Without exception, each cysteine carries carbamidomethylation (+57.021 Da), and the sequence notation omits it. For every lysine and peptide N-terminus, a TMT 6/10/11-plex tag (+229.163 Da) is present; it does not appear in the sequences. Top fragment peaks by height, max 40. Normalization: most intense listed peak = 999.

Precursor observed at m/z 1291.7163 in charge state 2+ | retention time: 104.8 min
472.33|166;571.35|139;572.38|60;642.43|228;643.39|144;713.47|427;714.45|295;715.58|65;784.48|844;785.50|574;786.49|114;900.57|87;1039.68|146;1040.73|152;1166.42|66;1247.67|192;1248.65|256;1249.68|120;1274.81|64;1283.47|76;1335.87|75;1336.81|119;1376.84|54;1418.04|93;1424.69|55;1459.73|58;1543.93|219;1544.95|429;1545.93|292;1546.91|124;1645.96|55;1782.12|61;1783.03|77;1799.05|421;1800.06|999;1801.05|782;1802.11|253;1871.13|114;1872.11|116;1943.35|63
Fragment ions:
y_10: 1247.67
y_13 +PAQ: 1543.93
y_16 +PGT: 1799.05
b_2 +LE: 472.33
b_3 +V: 571.35
b_4 +A: 642.43
b_5 +A: 713.47
b_6 +A: 784.48
b_9 +PGT: 1039.68
b_12 +PAQ: 1335.87
y_16-NH3: 1782.12
precursor-NH3^2: 1283.47
b_3 iso1: 572.38
y_16-NH3 iso1: 1783.03
Candidate: LEVAAAPGTPAQPVAMSLSADK
Estimated confidence: 90%
Mods: only the fixed ones
Formula: C108[13C]8H194N26[15N]2O35S
Monoisotopic mass: 2581.4191 Da
Precursor mass error: -0.4 ppm
Intensity explained: 36%
Bonds covered: 7 of 21
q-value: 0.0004
Protein's organism: Homo sapiens
Precursor neutral mass: 2581.418 Da
Order not fixed by the main ion series: L1-E2, P7-T9, P10-Q12, P13-K22

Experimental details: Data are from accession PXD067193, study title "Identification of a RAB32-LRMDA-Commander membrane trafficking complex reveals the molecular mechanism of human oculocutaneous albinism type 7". Organism of origin: Homo sapiens. Sample details: material: GFP-trap pulldown from cultured cells; treatment: GFP-trap pull-down; method: TMT 10plex, high-pH fractionated, SPS-MS3, Proteome Discoverer result file. The proteins had been digested by trypsin. Method used for fragmentation: CID. Fragment tolerance: 0.5 m/z.